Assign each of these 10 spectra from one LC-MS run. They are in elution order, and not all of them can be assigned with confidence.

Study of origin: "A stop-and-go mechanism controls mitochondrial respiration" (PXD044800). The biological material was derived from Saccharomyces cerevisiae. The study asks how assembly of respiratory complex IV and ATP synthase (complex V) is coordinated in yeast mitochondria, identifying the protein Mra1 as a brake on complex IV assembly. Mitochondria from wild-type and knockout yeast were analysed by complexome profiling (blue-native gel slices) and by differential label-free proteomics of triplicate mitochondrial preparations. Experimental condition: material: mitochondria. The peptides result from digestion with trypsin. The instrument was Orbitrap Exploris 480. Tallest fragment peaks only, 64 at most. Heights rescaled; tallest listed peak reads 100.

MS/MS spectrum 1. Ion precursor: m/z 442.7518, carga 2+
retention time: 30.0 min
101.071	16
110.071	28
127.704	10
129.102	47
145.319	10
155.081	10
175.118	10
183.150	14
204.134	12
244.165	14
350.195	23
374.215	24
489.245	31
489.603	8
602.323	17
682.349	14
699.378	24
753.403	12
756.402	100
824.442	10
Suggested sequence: KGPIDAAGR
Match probability: 0.99
Also possible: none found
PTMs: none | Intensity explained: 58% | Measured neutral mass: 883.489 Da
Peak annotations: internal GP 155.081, y_1 175.118, y_7^2 350.195, y_4 374.215, y_5 489.245, y_6 602.323, y_7-NH3 682.349, y_7 699.378, y_8 756.402

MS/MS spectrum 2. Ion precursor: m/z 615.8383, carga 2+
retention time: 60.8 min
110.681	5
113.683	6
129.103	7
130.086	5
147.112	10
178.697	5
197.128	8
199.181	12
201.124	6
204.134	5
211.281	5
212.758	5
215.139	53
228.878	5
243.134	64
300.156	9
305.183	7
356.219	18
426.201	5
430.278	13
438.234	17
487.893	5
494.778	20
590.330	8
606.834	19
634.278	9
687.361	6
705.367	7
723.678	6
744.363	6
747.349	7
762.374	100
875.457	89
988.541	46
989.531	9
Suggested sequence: ELIIGDRQ(+0.98)TGK
Match probability: 0.98
Also possible: none found
PTMs: deamidation on Q8 | Intensity explained: 78% | Measured neutral mass: 1229.662 Da
Peak annotations: y_1-H2O 129.103, y_1-NH3 130.086, y_1 147.112, y_2 204.134, a_2 215.139, b_2 243.134, y_3 305.183, b_3 356.219, y_8^2 438.234, y_9^2 494.778, y_5 590.330, p-H2O^2 606.834, y_7-H2O 744.363, y_7 762.374, y_8 875.457, y_9 988.541

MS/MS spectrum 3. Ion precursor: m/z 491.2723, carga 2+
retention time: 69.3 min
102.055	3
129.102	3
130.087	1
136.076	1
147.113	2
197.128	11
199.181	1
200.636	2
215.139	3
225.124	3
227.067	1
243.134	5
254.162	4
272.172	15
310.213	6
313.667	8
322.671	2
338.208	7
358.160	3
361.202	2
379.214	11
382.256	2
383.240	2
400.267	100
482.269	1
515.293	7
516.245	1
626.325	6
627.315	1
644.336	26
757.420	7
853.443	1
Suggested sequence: (-18.01)-ELIEDPRK
Match probability: 0.75
Also possible: none found
Measured neutral mass: 980.530 Da
Peak annotations: imm E 102.055, y_1-H2O 129.102, y_1-NH3 130.087, y_1 147.113, a_2 197.128, internal IE-CO 215.139, b_2 225.124, internal IE 243.134, internal PR 254.162, a_3 310.213, y_5-H2O^2 313.667, y_5^2 322.671, b_3 338.208, internal IED 358.160, y_6^2 379.214, y_3-H2O 382.256, y_3-NH3 383.240, y_3 400.267, p-H2O^2 482.269, y_4 515.293, y_5-H2O 626.325, y_5-NH3 627.315, y_5 644.336, y_6 757.420

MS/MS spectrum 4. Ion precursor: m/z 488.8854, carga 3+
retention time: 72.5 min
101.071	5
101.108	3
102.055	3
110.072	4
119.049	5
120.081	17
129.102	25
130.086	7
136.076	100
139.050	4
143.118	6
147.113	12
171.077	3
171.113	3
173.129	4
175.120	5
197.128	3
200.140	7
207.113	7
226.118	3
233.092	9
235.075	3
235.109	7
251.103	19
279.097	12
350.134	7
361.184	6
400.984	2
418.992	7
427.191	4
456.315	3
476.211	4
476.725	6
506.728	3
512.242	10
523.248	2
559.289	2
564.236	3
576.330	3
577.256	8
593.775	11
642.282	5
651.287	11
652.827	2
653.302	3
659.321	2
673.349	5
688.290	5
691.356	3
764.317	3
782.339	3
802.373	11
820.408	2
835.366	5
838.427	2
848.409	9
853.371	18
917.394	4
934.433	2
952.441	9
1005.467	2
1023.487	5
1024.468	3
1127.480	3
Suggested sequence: YDYAVAEQC(+57.02)PVK plus a sodium ion in place of a proton (+21.982 Da), site not determined
Match probability: 0.90
Also possible: none found
Measured neutral mass: 1463.634 Da
Peak annotations: imm Q 101.071, imm K 101.108, y_1-H2O 129.102, y_1-NH3 130.086, imm Y 136.076, y_1 147.113, internal AV 171.113, internal PV 197.128, a_2 251.103, b_2 279.097, y_7^2 427.191, y_8^2 476.725, y_9^2 512.242, y_10^2 593.775, y_11-H2O^2 642.282, y_11^2 651.287, y_6 782.339, y_7-H2O 835.366, y_7 853.371, y_8-H2O 934.433, y_8 952.441, y_9-H2O 1005.467, y_9 1023.487

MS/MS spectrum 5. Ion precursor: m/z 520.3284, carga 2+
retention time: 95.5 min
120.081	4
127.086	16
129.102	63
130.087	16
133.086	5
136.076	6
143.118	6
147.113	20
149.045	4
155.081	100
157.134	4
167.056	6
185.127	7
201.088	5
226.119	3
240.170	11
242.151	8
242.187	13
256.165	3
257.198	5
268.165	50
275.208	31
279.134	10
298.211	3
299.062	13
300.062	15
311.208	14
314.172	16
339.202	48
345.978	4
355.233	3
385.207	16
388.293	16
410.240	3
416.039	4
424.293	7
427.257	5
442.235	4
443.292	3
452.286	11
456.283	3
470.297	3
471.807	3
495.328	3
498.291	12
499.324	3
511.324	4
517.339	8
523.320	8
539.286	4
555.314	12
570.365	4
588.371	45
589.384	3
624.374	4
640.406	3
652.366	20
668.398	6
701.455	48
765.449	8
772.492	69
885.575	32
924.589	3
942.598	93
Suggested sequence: PGLAIAEIKK
Match probability: 0.99
Also possible: none found
PTMs: none | Intensity explained: 87% | Measured neutral mass: 1038.642 Da
Peak annotations: a_2 127.086, y_1-H2O 129.102, y_1-NH3 130.087, y_1 147.113, b_2 155.081, internal LA-CO 157.134, internal LA 185.127, internal AE 201.088, a_3 240.170, internal GLA 242.151, internal IK 242.187, internal AIA 256.165, y_2-H2O 257.198, b_3 268.165, y_2 275.208, internal LAI 298.211, a_4 311.208, internal IAE 314.172, b_4 339.202, internal GLAI 355.233, internal AIAE 385.207, y_3 388.293, a_5 424.293, internal IAEI 427.257, y_8^2 443.292, b_5 452.286, y_9^2 471.807, a_6 495.328, y_4-H2O 499.324, p-H2O^2 511.324, y_4 517.339, b_6 523.320, y_5-H2O 570.365, y_5 588.371, a_7 624.374, b_7 652.366, y_6 701.455, b_8 765.449, y_7 772.492, y_8 885.575, y_9-H2O 924.589, y_9 942.598

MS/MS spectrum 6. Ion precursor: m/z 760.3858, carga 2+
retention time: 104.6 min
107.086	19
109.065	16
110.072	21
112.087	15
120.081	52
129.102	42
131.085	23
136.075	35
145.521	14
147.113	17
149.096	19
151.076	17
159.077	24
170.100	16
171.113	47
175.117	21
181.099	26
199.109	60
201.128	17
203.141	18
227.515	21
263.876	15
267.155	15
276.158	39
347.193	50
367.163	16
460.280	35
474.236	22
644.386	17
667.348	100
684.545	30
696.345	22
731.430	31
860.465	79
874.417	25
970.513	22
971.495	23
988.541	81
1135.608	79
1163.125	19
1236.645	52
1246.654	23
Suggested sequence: no peptide assigned
Measured neutral mass: 1518.757 Da

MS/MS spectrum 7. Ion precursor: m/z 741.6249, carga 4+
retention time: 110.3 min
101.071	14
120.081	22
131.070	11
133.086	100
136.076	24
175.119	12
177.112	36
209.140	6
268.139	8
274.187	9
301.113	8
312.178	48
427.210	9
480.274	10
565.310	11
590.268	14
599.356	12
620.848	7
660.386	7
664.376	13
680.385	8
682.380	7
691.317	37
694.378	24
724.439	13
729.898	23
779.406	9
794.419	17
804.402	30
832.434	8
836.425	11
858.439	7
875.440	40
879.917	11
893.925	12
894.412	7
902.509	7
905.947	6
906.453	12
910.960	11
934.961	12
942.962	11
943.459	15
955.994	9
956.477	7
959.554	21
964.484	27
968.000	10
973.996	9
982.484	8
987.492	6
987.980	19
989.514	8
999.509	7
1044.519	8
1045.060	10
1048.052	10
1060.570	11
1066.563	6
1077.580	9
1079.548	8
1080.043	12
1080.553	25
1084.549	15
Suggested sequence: ERPVTVN(+0.98)GQIVSRPM(+15.99)MYLALTYDHR
Match probability: 0.55
Also possible: ERPVTVNGQ(+0.98)IVSRPMM(+15.99)YLALTYDHR, probability 0.20; ERPVTVNGQ(+0.98)IVSRPM(+15.99)MYLALTYDHR, probability 0.15
Measured neutral mass: 2962.470 Da
Peak annotations, assuming the first: imm Q 101.071, imm Y 136.076, y_1 175.119, b_2-H2O 268.139, internal N(+0.98)GQ 301.113, y_2 312.178, y_3 427.210, b_5-H2O 565.310, y_4 590.268, b_6-H2O 664.376, b_6 682.380, y_5 691.317, b_7-H2O 779.406, y_6 804.402, b_15-H2O^2 832.434, b_8-H2O 836.425, y_7 875.440, y_15^2 934.961, b_9-H2O 964.484, b_9 982.484, b_10-H2O 1077.580, b_19^2 1080.553

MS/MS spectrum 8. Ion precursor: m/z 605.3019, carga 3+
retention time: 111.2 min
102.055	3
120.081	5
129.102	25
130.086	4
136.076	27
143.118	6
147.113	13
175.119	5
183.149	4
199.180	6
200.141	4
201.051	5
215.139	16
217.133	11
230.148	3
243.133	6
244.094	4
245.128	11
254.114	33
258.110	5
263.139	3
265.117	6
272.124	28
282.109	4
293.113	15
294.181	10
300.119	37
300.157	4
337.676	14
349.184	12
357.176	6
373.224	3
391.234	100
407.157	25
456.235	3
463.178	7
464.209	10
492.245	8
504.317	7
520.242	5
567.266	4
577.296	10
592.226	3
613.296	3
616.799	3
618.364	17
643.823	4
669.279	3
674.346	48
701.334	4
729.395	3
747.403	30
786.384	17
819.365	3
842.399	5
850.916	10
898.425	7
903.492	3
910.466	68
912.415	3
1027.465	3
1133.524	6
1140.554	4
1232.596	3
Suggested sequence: LEGIDVFDTKPLDSSR + a sodium ion in place of a proton (+21.982 Da) (site open)
Match probability: 0.90
Also possible: none found
Measured neutral mass: 1812.884 Da
Peak annotations: imm E 102.055, imm F 120.081, y_1 175.119, a_2 215.139, b_2 243.133, y_2-NH3 245.128, b_3 300.157, y_6^2 337.676, y_3 349.184, y_4 464.209, y_5 577.296, y_11^2 643.823, y_6 674.346, y_12^2 701.334, y_14^2 786.384, y_15-NH3^2 842.399, y_15^2 850.916, y_8 903.492, b_10 1140.554

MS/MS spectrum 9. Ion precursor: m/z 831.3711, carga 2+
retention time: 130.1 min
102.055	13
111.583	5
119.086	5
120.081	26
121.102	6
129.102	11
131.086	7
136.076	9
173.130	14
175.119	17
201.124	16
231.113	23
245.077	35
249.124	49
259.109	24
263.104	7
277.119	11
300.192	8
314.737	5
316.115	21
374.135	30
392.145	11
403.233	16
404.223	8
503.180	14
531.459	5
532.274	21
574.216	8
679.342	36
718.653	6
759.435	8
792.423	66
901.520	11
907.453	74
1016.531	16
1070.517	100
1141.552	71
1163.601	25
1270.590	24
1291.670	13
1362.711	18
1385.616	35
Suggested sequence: EFDEAYDLFEVQ(+0.98)R
Match probability: 0.98
Also possible: none found
PTMs: deamidation on Q12 | Intensity explained: 77% | Measured neutral mass: 1660.728 Da
Peak annotations: a_1 102.055, imm F 120.081, imm Y 136.076, y_1 175.119, internal DE 245.077, a_2 249.124, b_2-H2O 259.109, internal FD 263.104, b_2 277.119, internal DEA 316.115, b_3-H2O 374.135, b_3 392.145, y_3 403.233, b_4-H2O 503.180, y_4 532.274, b_5-H2O 574.216, y_5 679.342, y_6 792.423, y_7 907.453, y_8 1070.517, y_9 1141.552, y_10 1270.590, y_11 1385.616

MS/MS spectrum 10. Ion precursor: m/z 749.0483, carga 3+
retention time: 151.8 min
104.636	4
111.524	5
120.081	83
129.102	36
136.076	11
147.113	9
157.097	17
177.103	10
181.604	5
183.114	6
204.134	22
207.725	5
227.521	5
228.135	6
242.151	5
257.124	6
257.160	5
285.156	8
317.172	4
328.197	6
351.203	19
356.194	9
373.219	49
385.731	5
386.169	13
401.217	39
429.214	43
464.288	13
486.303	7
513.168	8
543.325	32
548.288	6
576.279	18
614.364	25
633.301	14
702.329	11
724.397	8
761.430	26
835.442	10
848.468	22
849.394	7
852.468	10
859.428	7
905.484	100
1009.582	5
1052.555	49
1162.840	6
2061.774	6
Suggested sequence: SVAGAGVISMYDQ(+0.98)LQM(+15.99)ILFGK
Match probability: 0.45
Also possible: SVAGAGVISMYDQLQM(+15.99)ILFGK selected as M+1, probability 0.40
Measured neutral mass: 2244.123 Da
Peak annotations, assuming the first: imm F 120.081, y_1-H2O 129.102, imm Y 136.076, y_1 147.113, y_2 204.134, internal VAG 228.135, internal AGAG 257.124, internal GAGV 285.156, y_3 351.203, y_4 464.288, y_7-NH3 835.442, y_7 852.468